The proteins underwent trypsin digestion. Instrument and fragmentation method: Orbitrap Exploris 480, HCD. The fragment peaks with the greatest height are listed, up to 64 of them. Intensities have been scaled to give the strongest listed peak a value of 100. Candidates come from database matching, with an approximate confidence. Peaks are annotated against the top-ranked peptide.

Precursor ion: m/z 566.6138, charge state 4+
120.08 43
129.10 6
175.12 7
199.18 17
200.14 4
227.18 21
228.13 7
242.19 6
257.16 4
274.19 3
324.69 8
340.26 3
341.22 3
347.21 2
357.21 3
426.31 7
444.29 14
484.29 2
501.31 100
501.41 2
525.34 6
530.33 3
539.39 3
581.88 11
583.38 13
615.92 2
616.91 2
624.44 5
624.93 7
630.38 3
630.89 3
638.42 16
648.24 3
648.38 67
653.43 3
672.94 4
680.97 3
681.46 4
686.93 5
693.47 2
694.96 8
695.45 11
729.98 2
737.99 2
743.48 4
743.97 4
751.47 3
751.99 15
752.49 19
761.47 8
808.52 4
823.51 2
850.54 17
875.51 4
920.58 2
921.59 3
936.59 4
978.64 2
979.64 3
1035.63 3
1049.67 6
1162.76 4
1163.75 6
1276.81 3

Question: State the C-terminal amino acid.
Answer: Arginine, written R.

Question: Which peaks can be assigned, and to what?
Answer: 175.12 = y1 +R, 274.19 = y2 +V, 444.29 = y4 +GI, 501.31 = y5 +G, 648.38 = y6 +F, 324.69 = y6²⁺, 761.47 = y7 +I, 875.51 = y8 +N, 227.18 = b2 +II, 340.26 = b3 +L, 583.38 = b5 +KD, 751.47 = b7 +PA, 850.54 = b8 +V, 978.64 = b9 +K, 1049.67 = b10 +A, 525.34 = b10²⁺, 1162.76 = b11 +I, 581.88 = b11²⁺, 638.42 = b12²⁺ +L, 694.96 = b13²⁺ +I, 751.99 = b14²⁺ +N, 808.52 = b15²⁺ +I, 257.16 = y2-NH3, 484.29 = y5-NH3, 743.48 = b14-NH3²⁺, 199.18 = a2, 200.14 = internal-KA, 228.13 = internal-IN, 242.19 = internal-LK, 341.22 = internal-LIN, 357.21 = internal-LKD, 426.31 = internal-KAIL, 120.08 = immonium F, 752.49 = b14²⁺+i

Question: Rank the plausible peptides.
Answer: {"IILKDPAVKAILINIFGGIVR": "99%"}

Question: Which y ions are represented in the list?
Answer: y1, y2, y4, y5, y6, y7 and y8.